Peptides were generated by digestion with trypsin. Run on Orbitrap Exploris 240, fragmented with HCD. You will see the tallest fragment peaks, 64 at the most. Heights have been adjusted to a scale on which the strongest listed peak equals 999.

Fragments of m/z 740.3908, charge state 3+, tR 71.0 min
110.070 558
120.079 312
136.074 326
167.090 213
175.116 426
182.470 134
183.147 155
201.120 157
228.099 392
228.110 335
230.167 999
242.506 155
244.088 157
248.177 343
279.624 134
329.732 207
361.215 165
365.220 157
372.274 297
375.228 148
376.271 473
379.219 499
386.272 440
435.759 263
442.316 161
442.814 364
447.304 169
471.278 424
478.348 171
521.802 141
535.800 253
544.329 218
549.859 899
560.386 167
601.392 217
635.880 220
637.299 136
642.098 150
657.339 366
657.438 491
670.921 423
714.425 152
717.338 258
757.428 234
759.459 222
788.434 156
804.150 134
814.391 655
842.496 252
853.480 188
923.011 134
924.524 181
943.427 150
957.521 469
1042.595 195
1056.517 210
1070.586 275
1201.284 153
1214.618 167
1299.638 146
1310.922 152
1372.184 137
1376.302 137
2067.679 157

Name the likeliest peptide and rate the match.
* (+229.16)-REIEIAEQDM(+15.99)SALISLR, 0.99

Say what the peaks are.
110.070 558 ?
120.079 312 ?
136.074 326 ?
167.090 213 ?
175.116 426 y1
182.470 134 ?
183.147 155 ?
201.120 157 ?
228.099 392 ?
228.110 335 ?
230.167 999 intact tag
242.506 155 ?
244.088 157 ?
248.177 343 ?
279.624 134 ?
329.732 207 ?
361.215 165 ?
365.220 157 ?
372.274 297 ?
375.228 148 y3
376.271 473 ?
379.219 499 b4²⁺
386.272 440 ?
435.759 263 b5²⁺
442.316 161 ?
442.814 364 ?
447.304 169 ?
471.278 424 b6²⁺
478.348 171 ?
521.802 141 ?
535.800 253 b7²⁺
544.329 218 ?
549.859 899 ?
560.386 167 ?
601.392 217 y5
635.880 220 ?
637.299 136 ?
642.098 150 ?
657.339 366 b9²⁺
657.438 491 ?
670.921 423 ?
714.425 152 ?
717.338 258 ?
757.428 234 b4
759.459 222 y7
788.434 156 ?
804.150 134 ?
814.391 655 ?
842.496 252 y8-CH4SO
853.480 188 b5-NH3
923.011 134 ?
924.524 181 b6-NH3
943.427 150 ?
957.521 469 y9-CH4SO
1042.595 195 a7
1056.517 210 ?
1070.586 275 b7
1201.284 153 ?
1214.618 167 y11-CH4SO
1299.638 146 ?
1310.922 152 ?
1372.184 137 ?
1376.302 137 ?
2067.679 157 ?

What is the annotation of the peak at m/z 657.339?
m/z 657.339 is identified as b9²⁺, representing the first 9 residues (REIEIAEQD), charge 2+.

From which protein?
S-adenosylhomocysteine hydrolase-like protein 1 (Ahcyl1, Q80SW1), residues 118 to 134.

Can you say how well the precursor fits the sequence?
Calculated m/z 740.4016 implies an error of -14.6 ppm.

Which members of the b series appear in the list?
b4, b5, b6, b7 and b9.